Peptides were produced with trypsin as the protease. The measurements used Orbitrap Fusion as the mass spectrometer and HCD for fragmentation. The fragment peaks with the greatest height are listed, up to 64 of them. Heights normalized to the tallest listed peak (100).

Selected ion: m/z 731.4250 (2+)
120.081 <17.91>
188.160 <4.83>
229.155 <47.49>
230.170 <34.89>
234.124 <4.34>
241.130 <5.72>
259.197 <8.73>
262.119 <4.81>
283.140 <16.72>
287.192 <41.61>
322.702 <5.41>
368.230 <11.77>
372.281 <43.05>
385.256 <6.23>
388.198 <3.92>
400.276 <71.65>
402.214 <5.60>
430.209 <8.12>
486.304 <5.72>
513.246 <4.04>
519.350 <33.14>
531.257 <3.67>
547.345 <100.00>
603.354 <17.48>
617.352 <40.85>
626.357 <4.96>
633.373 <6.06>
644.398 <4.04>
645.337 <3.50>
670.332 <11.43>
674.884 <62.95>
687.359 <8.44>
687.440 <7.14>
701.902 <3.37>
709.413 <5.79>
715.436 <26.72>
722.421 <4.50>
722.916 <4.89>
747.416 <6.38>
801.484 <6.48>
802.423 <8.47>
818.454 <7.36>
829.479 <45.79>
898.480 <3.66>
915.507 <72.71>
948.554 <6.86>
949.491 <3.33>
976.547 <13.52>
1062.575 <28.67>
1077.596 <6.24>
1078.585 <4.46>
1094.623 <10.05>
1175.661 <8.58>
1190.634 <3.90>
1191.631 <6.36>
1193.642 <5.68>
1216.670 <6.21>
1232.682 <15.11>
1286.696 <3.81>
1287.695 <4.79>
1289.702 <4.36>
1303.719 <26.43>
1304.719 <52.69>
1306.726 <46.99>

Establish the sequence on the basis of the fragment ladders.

At charge 2+, a precursor m/z of 731.4250 gives a neutral mass of 1460.835 Da.

y series, read from the C-terminus, beginning at water plus a proton (19.018):
y2 229.155: +210.137 = maybe L/I + P; order not shown
y3 385.256: +156.101 = R
y4 486.304: +101.048 = T
y5 633.373: +147.069 = F
y6 747.416: +114.043 = N
y7 818.454: +71.038 = A
y8 915.507: +97.053 = P
y9 1062.575: +147.068 = F
y10 1175.661: +113.086 = L/I
From: last y ion; to: whole peptide (MH+); difference: 286.18 = G with the terminal +229.16

Series: b; read from: N-terminus; start: a proton (1.007):
b1 287.192: +286.185 = G with the terminal +229.16
b2 400.276: +113.084 = L/I
b3 547.345: +147.069 = F
b4 644.398: +97.053 = P
b5 715.436: +71.038 = A
b6 829.479: +114.043 = N
b7 976.547: +147.068 = F
b8 1077.596: +101.049 = T
Going from the last b ion to the whole peptide (MH+ minus water): 366.24 = an unread stretch

Together the steps give [TMT6plex]-GLFPANFTR[210.137 Da], with each open stretch written as its mass. L stands for leucine or isoleucine, which have the same mass.

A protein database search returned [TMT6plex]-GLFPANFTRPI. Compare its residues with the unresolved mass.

210.137 = PI (calculated 210.137)
Peptide mass: 1460.834 Da (calculated).

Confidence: confident, 99%
Peaks accounted for:
y2: 229.155
y3: 385.256
y4: 486.304
y5: 633.373
y6: 747.416
y7: 818.454
y8: 915.507
y9: 1062.575
y10: 1175.661
b1: 287.192
b2: 400.276
b3: 547.345
b4: 644.398
b5: 715.436
b6: 829.479
b7: 976.547
b8: 1077.596
b9++: 617.352
y3-NH3: 368.230
y8-NH3: 898.480
b9-NH3: 1216.670
a1: 259.197
a2: 372.281
a3: 519.350
a5: 687.440
a6: 801.484
a7: 948.554
prec-H2O++: 722.421
prec-NH3++: 722.916
internal-NF-CO: 234.124
internal-NF: 262.119
internal-PAN: 283.140
internal-FPAN: 430.209
internal-PANFT: 531.257
internal-PANFTR: 687.359
Imm-F: 120.081
intact tag: 230.170